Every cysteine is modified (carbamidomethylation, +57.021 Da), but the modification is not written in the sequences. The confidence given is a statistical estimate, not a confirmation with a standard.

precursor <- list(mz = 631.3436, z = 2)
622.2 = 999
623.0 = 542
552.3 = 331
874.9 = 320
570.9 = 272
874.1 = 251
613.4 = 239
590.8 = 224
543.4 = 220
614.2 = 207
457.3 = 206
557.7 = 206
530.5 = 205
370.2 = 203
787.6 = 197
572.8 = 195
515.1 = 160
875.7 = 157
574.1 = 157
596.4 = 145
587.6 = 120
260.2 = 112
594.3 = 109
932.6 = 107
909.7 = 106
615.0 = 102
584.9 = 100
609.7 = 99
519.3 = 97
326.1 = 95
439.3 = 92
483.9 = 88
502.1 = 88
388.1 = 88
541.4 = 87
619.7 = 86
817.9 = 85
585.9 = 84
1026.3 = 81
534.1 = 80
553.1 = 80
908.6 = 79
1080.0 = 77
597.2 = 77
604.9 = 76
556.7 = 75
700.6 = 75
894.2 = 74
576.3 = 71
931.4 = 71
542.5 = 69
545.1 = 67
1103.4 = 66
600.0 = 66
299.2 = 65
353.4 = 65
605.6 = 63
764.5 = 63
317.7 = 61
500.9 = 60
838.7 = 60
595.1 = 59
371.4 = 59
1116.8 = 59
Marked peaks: 700.6 [y7]; 787.6 [y8 +S]; 874.9 [y9 +S]; 502.1 [y11²⁺ +GA]; 552.3 [y12²⁺ +T]; 260.2 [b3 +SAT]; 388.1 [b5 +GA]; 931.4 [b11]; 299.2 [b4-H2O]; 370.2 [b5-H2O]; 457.3 [b6-H2O]; 622.2 [precursor-H2O²⁺]
Sequence: SATGASSANALLAK (high)
Formula: C52H92N16O20; Theoretical neutral mass: 1260.6674 Da; Precursor mass error: +4.2 ppm; Explained intensity: 31%; Bonds covered: 6 of 13; Organism: Serendipita vermifera; Residues the ladder does not order: S1-A2, G4-A5, A8-L11, L12-K14

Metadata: Sample: Serendipita vermifera MAFF 305830. The sample: method: 2D LC-MS/MS, LTQ Orbitrap. The peptides result from digestion with trypsin. Fragment m/z values are accurate only to about 0.5.